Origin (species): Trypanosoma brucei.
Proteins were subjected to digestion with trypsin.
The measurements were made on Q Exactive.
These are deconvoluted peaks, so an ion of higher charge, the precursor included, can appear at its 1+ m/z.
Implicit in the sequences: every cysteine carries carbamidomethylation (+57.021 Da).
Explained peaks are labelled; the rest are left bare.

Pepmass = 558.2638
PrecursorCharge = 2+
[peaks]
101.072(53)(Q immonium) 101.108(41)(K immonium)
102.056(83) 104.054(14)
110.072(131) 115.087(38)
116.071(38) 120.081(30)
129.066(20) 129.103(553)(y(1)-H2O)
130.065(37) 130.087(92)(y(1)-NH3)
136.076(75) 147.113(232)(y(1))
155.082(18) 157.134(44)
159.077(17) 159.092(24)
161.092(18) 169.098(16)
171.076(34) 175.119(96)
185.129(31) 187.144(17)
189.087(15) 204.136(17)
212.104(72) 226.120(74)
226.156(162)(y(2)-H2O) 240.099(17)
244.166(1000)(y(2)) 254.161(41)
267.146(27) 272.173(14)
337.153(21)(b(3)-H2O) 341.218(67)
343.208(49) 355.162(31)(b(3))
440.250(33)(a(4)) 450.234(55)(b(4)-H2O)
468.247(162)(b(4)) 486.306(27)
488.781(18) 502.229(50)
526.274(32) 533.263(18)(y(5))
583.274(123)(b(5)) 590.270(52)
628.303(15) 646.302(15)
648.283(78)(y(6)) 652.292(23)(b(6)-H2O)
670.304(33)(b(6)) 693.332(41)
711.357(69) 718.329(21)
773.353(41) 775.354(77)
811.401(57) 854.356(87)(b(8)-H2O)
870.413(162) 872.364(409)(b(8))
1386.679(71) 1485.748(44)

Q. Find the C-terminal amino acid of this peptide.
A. It is lysine (K).

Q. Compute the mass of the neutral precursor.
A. In daltons, 1114.513, from (m/z − 1.00728) × 2.

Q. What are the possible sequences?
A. {"[-17.0265]-QDKLDSSDPK": "99%"}